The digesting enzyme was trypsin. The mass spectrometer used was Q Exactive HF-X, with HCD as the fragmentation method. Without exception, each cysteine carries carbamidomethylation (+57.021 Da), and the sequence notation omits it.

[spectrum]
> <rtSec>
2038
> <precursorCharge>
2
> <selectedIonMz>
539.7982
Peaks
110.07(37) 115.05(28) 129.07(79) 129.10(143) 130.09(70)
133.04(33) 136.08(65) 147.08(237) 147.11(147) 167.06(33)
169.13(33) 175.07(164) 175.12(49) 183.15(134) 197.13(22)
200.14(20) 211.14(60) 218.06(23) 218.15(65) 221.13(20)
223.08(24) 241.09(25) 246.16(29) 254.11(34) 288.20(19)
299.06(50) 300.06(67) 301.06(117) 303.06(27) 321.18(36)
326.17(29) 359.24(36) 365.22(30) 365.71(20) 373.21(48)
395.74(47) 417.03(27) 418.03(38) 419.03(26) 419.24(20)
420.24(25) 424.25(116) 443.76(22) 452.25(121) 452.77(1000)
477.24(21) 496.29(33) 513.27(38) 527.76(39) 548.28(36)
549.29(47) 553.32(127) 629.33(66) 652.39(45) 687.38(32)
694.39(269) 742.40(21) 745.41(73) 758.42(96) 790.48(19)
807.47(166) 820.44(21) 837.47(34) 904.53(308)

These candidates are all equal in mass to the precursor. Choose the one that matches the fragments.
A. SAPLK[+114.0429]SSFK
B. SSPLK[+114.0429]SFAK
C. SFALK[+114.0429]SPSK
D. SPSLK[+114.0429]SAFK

SSPLK[+114.0429]SFAK, labeled B.

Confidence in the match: secure, 99%
Annotated peaks:
147.11 → y1
218.15 → y2
365.22 → y3
452.25 → y4
694.39 → y5
807.47 → y6
904.53 → y7
452.77 → y7 2+
175.07 → b2
129.10 → y1-H2O
130.09 → y1-NH3
200.14 → y2-H2O
443.76 → y7-H2O 2+
254.11 → b3-H2O
147.08 → a2
183.15 → int. PL-CO
211.14 → int. PL
477.24 → int. K[+114.0429]SF
548.28 → int. K[+114.0429]SFA
687.38 → int. PLK[+114.0429]SF
758.42 → int. PLK[+114.0429]SFA